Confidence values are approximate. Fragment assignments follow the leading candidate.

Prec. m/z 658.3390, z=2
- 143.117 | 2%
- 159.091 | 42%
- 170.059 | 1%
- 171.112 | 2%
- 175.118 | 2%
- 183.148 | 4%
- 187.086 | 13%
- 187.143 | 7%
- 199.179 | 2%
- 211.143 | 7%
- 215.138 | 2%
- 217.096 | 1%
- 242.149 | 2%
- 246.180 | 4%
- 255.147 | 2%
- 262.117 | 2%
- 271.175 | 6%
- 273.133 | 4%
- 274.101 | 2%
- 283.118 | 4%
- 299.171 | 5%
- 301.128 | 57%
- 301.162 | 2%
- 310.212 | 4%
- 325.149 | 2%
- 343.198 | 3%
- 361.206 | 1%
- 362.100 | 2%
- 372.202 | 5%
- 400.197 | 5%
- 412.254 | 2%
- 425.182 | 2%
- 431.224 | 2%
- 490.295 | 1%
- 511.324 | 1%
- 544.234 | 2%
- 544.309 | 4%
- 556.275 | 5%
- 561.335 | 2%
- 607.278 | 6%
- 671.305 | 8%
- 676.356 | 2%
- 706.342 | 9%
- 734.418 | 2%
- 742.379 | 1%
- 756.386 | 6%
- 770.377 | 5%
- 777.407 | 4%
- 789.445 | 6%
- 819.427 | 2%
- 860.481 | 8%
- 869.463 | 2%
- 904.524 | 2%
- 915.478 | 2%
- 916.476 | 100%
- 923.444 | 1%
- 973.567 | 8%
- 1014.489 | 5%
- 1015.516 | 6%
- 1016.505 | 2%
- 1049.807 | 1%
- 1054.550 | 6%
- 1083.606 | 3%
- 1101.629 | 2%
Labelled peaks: 916.476 is y8, 301.128 is b3, 159.091 is imm(W), 706.342 is y6, 671.305 is PLVMDD internal, 211.143 is PL internal, 607.278 is y5, 400.197 is b4, 372.202 is a4, 556.275 is PLVMD internal, 246.180 is y2, 310.212 is VPL internal, 283.118 is b3-H2O, 183.148 is PL-CO internal, 273.133 is a3, 343.198 is y3-H2O, 362.100 is MDD internal, 819.427 is y7, 361.206 is y3
Possible peptides:
* GGWVPLVMDDVK, probability 0.99
Mods: none | Molecular formula: C60H94N14O17S | Error: -0.6 ppm | Bond coverage: 7 of 11 | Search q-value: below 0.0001 | Source protein: Host cell factor 1 (HCFC1, P51610) | Protein positions: 271-282 | Protein's organism: Homo sapiens | Precursor neutral mass: 1314.663 Da

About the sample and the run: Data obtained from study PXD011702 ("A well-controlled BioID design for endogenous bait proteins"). Sample species: Homo sapiens. Recorded for this sample: strain: HCT116; material: cells; treatment: doxorubicin and biotin; dose: doxorubicin 1 µM; biotin 50 µM; time: 24 h; medium: McCoy's 5A with dialyzed FBS; extract: streptavidin enrichment of biotinylated proteins. The protease here was trypsin. The measurements were made on Q Exactive. Peaks come from MaxQuant's processed lists, in which most multiply charged fragments are given as 1+.